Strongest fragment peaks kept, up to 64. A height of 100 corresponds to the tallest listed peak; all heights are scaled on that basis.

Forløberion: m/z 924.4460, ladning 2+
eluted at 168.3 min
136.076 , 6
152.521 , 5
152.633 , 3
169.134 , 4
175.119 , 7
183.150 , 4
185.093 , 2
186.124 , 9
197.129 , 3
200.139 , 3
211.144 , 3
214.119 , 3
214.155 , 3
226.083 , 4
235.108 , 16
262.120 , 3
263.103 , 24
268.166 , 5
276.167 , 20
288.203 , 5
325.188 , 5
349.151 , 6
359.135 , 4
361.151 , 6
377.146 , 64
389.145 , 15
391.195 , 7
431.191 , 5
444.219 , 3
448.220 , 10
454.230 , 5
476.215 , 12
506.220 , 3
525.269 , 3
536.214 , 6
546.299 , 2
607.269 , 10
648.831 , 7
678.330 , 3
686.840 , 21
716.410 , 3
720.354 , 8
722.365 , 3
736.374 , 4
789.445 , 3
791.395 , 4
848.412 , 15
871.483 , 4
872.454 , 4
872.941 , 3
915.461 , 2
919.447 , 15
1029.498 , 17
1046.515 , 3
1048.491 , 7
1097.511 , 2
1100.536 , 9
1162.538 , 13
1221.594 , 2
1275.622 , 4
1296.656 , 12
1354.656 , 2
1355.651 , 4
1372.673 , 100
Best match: DFNVPLNEAGAITDDTR (99%)
Mods: none
Theoretical neutral mass: 1846.8697 Da
Mass error: +4.2 ppm
Share of listed intensity explained: 74%
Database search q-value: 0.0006
Termini: one end was not made by the enzyme
Interpreted peaks: 1372.673 y13, 377.146 b3, 263.103 b2, 686.840 y13(2+), 276.167 y2, 235.108 a2, 848.412 y8, 919.447 y9, 1162.538 y11, 476.215 b4, 448.220 a4, 607.269 y5, 186.124 int. NV-28, 720.354 y6, 175.119 y1, 391.195 y3, 1048.491 y10, 349.151 a3, 454.230 int. PLNE, 325.188 int. PLN, 359.135 b3-18, 169.134 int. VP-28, 183.150 int. PL-28, 1275.622 y12, 791.395 y7, 1355.651 y13-17, 736.374 y14(2+), 197.129 int. VP, 678.330 y13-17(2+), 211.144 int. PL, 506.220 y4, 214.119 int. NV, 262.120 int. FN, 525.269 int. PLNEA, 1354.656 y13-18

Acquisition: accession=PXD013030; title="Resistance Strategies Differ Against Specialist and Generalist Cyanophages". Conditions of this sample: organism: Synechococcus; treatment: cyanophage infection. Protease for the digest: trypsin. Instrument: Q Exactive; fragmentation: HCD.